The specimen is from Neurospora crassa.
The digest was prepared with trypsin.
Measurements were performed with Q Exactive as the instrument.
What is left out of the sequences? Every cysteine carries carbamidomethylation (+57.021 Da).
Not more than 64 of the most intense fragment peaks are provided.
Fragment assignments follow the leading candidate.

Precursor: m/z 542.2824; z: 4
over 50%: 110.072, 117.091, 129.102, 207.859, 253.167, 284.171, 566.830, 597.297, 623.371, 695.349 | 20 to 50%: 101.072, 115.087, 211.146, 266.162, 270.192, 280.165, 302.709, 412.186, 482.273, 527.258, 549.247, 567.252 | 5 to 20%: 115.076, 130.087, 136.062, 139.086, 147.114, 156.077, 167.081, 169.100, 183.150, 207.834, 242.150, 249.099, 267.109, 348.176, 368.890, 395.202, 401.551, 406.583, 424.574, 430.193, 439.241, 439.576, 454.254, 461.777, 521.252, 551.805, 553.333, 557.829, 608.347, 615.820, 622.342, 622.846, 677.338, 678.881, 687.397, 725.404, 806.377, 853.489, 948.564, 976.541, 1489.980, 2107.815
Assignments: [(101.072, "immonium Q"), (110.072, "immonium H"), (129.102, "y1-H2O"), (130.087, "y1-NH3"), (147.114, "y1"), (183.150, "int(PL-CO)"), (211.146, "int(PL)"), (242.150, "int(LQ)"), (249.099, "int(EH-H2O)"), (253.167, "b2-NH3"), (266.162, "y2-H2O"), (267.109, "int(EH)"), (270.192, "b2"), (284.171, "y2"), (348.176, "y6 2+"), (395.202, "y3-H2O"), (412.186, "int(PANE)"), (482.273, "b4"), (521.252, "int(KKS(+79.97)P)"), (527.258, "y4"), (566.830, "b10-H3PO4 2+"), (597.297, "b5"), (615.820, "b10 2+"), (623.371, "b11-H3PO4 2+"), (677.338, "y6-H2O"), (687.397, "b12-H3PO4 2+"), (695.349, "y6"), (725.404, "b6"), (806.377, "y7-NH3"), (853.489, "b7")]
Ranking:
1) IRPDDKKS(+79.97)PLLQPANEHK (almost certain, 99%)
Theoretical neutral mass: 2165.0994 Da; Precursor mass error: +0.5 ppm; Protein: Choline kinase N-terminal domain-containing protein (NCU03176, V5IPH7); Protein positions: 538-555; Species: Neurospora crassa; Stretches of unproven order: I1-R2, P3-D4, S8-L10, L11-Q12, P13-A14, N15-E16